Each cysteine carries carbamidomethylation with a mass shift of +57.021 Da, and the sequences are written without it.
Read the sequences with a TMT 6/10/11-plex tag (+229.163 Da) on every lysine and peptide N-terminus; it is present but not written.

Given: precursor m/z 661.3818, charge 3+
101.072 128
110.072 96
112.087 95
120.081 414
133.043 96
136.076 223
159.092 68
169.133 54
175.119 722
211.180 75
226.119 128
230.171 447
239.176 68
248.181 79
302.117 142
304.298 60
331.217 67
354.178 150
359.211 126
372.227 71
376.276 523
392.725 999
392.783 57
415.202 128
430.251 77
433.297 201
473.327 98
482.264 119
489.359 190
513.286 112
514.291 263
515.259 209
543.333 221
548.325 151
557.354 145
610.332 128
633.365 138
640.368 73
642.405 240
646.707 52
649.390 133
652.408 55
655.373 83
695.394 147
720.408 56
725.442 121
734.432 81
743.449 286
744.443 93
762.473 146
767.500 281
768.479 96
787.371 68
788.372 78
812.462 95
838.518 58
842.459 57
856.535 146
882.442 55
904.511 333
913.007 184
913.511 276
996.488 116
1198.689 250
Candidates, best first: {"EALVTILNDLRPQDR": "confident, 99%"}
Chemical formula: C83[13C]4H149N24[15N]O27 | Precursor error: +3.9 ppm
Matched peaks: 101.072 imm(Q) | 112.087 imm(R-NH3) | 175.119 y1 | 226.119 internal PQ | 230.171 cleaved tag | 331.217 a1 | 359.211 b1 | 392.725 y6++ | 430.251 b2 | 515.259 y4 | 543.333 b3 | 642.405 b4 | 655.373 precursor-H2O+++ | 720.408 y12++ | 725.442 b5-H2O | 743.449 b5 | 812.462 y14++ | 838.518 b6-H2O | 856.535 b6 | 882.442 y7-NH3 | 904.511 b14++ | 996.488 y8-NH3 | 1198.689 b9

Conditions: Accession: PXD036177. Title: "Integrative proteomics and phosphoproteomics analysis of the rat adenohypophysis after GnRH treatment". This sample is of Rattus norvegicus origin. Sample conditions: material: adenohypophysis; multiplexed conditions: negative control and GnRH (gonadorelin) treated. Digested with trypsin. Instrument: Q Exactive HF; fragmentation: HCD.